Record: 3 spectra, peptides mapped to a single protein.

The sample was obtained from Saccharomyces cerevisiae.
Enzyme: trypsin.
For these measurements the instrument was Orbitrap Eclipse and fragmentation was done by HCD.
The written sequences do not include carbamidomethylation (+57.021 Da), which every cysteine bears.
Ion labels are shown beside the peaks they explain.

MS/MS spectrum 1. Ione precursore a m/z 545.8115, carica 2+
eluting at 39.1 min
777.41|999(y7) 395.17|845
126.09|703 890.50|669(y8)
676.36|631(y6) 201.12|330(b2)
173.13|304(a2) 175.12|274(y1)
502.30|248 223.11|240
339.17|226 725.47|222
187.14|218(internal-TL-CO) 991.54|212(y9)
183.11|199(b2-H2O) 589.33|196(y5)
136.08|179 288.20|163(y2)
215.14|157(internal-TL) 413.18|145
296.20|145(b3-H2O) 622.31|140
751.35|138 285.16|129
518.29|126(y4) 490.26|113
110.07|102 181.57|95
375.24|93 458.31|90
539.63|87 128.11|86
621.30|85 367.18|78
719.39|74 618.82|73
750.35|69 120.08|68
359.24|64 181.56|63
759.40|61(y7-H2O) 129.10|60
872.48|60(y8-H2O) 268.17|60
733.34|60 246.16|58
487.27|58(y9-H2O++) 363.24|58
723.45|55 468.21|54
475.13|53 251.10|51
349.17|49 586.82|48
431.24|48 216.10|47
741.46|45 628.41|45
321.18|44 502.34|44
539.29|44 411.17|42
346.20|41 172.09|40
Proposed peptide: VTLTSATELR - 99%

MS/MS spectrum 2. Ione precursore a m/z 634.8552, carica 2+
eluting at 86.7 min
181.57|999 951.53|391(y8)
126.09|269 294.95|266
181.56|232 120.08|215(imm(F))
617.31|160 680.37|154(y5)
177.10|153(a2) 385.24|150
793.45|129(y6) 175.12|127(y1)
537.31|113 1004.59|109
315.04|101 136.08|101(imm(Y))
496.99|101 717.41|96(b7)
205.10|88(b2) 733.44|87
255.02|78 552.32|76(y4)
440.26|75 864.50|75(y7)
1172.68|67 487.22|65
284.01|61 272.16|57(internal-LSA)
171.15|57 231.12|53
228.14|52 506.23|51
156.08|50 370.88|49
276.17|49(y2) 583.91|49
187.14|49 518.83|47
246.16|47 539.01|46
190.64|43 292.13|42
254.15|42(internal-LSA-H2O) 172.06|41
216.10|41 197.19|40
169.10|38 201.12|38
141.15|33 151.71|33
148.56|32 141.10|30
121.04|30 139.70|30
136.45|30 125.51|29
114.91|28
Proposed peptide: GFLSALQYLTR - 99%

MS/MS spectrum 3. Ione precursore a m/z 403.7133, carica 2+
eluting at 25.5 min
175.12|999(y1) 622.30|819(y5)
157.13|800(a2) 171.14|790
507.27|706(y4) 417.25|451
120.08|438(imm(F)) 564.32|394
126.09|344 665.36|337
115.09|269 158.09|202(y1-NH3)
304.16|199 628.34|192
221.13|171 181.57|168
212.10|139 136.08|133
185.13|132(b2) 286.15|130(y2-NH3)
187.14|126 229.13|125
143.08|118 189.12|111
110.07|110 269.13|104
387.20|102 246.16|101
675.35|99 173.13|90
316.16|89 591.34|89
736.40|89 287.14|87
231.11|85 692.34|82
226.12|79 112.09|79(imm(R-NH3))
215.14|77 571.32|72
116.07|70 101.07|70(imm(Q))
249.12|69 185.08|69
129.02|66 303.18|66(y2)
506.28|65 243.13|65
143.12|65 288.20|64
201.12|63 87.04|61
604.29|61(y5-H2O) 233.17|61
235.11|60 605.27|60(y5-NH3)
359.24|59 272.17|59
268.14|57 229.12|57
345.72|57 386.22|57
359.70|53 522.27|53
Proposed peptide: ALDGFQR - 95%

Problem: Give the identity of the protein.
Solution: Transcription factor tau 131 kDa subunit (TFC4, P33339).

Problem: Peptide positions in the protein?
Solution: ALDGFQR (249-255), VTLTSATELR (719-728), GFLSALQYLTR (890-900).

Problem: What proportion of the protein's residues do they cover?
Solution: In residues: 28 of 1025, or 3%.